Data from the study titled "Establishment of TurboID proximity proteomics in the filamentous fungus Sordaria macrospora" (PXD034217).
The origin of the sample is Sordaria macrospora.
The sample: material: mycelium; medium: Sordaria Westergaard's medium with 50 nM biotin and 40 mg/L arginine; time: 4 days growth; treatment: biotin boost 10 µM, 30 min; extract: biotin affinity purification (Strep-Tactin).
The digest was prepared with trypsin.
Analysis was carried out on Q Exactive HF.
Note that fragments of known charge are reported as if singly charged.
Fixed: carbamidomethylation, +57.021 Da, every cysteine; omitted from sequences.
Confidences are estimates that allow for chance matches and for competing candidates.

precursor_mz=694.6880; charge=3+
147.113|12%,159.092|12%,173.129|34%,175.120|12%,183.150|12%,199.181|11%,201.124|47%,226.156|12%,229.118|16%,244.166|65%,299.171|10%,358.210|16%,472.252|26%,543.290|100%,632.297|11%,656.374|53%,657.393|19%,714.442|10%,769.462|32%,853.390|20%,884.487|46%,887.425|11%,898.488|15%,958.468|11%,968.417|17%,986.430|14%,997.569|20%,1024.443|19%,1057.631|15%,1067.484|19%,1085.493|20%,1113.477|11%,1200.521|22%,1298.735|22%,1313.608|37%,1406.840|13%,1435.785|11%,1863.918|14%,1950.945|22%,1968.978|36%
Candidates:
- ISMEDAHTTVLDLLANNPK, 0.99
Theoretical neutral mass: 2081.0463 Da
Precursor mass error: -2.0 ppm
Cleavages seen: 14 of 18
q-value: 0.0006
Source protein: Protein phosphatase 2C homolog 2 (SMACR_06516, A0A8S8ZGC1)
Taxon: Sordaria macrospora
Precursor neutral mass: 2081.042 Da
Peaks accounted for: 147.113 y1, 173.129 a2, 201.124 b2, 226.156 y2-H2O, 229.118 internal-LD, 244.166 y2, 299.171 internal-LAN, 358.210 y3, 472.252 y4, 543.290 y5, 656.374 y6, 769.462 y7, 884.487 y8, 968.417 b9-H2O, 986.430 b9, 997.569 y9, 1067.484 b10-H2O, 1085.493 b10, 1298.735 y12, 1313.608 b12, 1435.785 y13, 1863.918 y17-H2O, 1968.978 y18